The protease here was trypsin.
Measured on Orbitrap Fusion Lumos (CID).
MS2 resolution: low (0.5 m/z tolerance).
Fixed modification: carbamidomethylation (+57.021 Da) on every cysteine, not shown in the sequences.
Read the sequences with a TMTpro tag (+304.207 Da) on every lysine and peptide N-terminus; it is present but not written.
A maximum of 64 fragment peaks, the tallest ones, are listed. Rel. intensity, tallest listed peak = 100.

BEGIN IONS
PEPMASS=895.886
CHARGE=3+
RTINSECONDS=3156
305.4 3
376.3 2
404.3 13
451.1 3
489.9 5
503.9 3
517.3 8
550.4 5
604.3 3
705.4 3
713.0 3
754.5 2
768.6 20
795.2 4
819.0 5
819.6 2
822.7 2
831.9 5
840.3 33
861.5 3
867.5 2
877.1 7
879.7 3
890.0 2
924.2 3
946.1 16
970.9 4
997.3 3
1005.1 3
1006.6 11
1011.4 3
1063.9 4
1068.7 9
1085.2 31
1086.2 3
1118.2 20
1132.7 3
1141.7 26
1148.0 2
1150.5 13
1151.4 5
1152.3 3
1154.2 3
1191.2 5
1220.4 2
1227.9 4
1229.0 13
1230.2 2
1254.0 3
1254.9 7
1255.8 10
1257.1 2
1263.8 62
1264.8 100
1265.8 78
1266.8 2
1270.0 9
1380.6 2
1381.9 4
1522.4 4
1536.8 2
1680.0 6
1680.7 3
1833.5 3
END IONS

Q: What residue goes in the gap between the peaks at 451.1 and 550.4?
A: The distance between the peaks is 99.3, which fits the residue mass of valine (V), 99.1.

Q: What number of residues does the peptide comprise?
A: Number of residues: 13.

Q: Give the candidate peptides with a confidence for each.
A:
  VLGKPKPEEMNVK | 0.99

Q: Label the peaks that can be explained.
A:
376.3 a1
404.3 b1
451.1 y1
503.9 b4++
517.3 b2
550.4 y2
768.6 b6++
840.3 y9++
890.0 precursor-H2O+++
946.1 b9++
1006.6 b4
1068.7 b11++
1085.2 y11++
1118.2 b12++
1141.7 y12++
1150.5 y7
1151.4 y7 M+1
1680.0 y9

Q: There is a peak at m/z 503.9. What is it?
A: The signal at m/z 503.9 is annotated b4++: the first 4 residues (VLGK), charge 2+.

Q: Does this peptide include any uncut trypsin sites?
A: Missed sites: 0.